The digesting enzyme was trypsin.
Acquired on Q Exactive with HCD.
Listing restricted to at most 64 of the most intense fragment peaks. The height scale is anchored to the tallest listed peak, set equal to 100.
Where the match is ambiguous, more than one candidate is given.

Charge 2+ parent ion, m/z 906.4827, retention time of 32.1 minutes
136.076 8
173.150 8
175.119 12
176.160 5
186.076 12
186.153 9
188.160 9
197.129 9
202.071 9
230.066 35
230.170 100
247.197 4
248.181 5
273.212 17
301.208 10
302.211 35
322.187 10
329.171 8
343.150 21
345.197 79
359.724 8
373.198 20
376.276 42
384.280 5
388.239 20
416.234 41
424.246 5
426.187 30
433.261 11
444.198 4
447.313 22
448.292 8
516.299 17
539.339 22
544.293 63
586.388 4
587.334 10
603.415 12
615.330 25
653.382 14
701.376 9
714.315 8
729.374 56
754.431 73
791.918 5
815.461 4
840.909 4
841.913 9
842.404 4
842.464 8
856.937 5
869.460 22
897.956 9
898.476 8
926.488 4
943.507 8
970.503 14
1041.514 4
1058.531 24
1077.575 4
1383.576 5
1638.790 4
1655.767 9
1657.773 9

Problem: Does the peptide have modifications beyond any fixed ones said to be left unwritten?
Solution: Yes, it has a TMT 6/10/11-plex tag on the N-terminus, deamidation on N8 and a TMT 6/10/11-plex tag on K12.

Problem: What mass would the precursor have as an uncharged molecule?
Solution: By the relation M = (m/z − 1.00728) × 2, M is 1810.951 Da.

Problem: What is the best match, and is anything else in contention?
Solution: (+229.16)-DAQANITN(+0.98)TNYK(+229.16)
ID confidence: confident, 99%

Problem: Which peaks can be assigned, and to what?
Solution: 376.276 is y(1)+ +K(+229.16), 539.339 is y(2)+ +Y, 653.382 is y(3)+ +N, 754.431 is y(4)+ +T, 869.460 is y(5)+ +N(+0.98), 970.503 is y(6)+ +T, 345.197 is b(1)+ +(+229.16)-D, 416.234 is b(2)+ +A, 544.293 is b(3)+ +Q, 615.330 is b(4)+ +A, 729.374 is b(5)+ +N, 842.464 is b(6)+ +I, 943.507 is b(7)+ +T, 1058.531 is b(8)+ +N(+0.98), 926.488 is b(7)-NH3+, 1041.514 is b(8)-NH3+, 388.239 is a(2)+, 516.299 is a(3)+, 587.334 is a(4)+, 701.376 is a(5)+, 136.076 is Y immonium, 230.170 is cleaved tag

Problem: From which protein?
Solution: Nebulin (Neb, A0A571BF58), residues 2122 to 2133.

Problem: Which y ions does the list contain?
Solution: y1, y2, y3, y4, y5 and y6.

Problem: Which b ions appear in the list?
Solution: b1, b2, b3, b4, b5, b6, b7 and b8.